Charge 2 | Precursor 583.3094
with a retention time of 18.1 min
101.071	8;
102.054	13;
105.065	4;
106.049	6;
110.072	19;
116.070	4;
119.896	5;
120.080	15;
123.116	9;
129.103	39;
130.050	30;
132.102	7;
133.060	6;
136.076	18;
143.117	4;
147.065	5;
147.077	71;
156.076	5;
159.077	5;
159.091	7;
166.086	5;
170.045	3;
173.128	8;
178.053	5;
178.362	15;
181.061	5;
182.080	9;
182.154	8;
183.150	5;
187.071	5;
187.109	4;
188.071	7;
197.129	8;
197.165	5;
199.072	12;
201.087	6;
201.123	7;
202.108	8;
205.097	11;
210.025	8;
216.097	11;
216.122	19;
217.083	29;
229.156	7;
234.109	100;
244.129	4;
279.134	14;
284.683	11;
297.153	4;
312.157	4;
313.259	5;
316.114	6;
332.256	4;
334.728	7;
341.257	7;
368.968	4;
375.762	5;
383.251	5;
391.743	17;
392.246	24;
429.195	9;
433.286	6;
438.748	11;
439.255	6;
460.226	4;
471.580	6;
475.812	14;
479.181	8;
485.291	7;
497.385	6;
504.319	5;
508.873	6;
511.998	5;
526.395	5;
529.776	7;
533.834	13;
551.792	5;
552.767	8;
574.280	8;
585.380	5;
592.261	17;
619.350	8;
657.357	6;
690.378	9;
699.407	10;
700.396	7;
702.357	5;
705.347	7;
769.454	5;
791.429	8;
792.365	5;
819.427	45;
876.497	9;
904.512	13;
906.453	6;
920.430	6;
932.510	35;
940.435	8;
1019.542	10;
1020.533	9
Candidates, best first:
* KVLYDAEISQ	50%
* KVLYDAELSQ	50%
Mass alone cannot separate the I and L versions.
Measured neutral mass: 1164.604 Da
Fragment assignments for the leading candidate: immonium Q 101.071 | immonium E 102.054 | y1-NH3 130.050 | immonium Y 136.076 | y1 147.077 | y2-H2O 216.097 | y2-NH3 217.083 | y2 234.109 | a3 313.259 | internal-DAE 316.114 | b3 341.257 | internal-YDAE 479.181 | b4 504.319 | b5 619.350 | b6 690.378 | a7 791.429 | b7 819.427 | a8 904.512 | y8-H2O 920.430 | b8 932.510 | b9 1019.542

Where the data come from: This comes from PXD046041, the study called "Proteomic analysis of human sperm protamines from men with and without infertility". Sample species: Homo sapiens. Sample details: material: sperm; extract: acid-extracted protamines, gel bands of protamine 1 and 2. The proteins underwent chymotrypsin digestion. The instrument used was Orbitrap Fusion Lumos.